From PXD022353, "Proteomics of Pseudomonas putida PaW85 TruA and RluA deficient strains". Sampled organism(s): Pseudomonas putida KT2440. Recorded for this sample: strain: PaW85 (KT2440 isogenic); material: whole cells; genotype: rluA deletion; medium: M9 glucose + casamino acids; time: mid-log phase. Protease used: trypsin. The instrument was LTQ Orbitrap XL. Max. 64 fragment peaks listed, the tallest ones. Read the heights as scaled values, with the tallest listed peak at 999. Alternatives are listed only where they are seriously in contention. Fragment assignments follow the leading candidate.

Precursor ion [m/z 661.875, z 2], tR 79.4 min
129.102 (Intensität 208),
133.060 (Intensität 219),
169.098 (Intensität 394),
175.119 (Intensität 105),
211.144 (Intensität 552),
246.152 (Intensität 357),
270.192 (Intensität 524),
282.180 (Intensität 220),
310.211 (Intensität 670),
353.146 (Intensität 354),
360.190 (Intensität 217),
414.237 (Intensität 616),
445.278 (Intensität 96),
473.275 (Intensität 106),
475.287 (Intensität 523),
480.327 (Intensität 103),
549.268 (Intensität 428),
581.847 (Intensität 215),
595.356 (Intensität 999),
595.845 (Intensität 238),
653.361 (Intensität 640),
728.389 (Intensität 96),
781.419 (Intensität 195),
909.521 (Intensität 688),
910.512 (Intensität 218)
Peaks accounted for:
y1 133.06
internal PA 169.10
internal IP 211.14
b2 270.19
internal PAL 282.18
y4 414.24
b4 480.33
b5 595.36
b11 2+ 595.85
precursor-NH3 2+ 653.36
y7 728.39
b7 781.42
b8 909.52
Candidate sequences:
  RIPIN[Deamidated]GEKPALN [99%]
Modifications: deamidation on N5; Molecular formula: C58H99N17O18; Backbone bonds with an ion: 6 of 11; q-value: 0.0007; Protein: Small heat shock protein IbpA (ibpA, Q88LF1); Protein positions: 138-149; Protein's organism: Pseudomonas putida; Observed mass: 1321.735 Da; Residues whose order the peaks leave open: R1-I2, P3-I4, G6-E7, P9-L11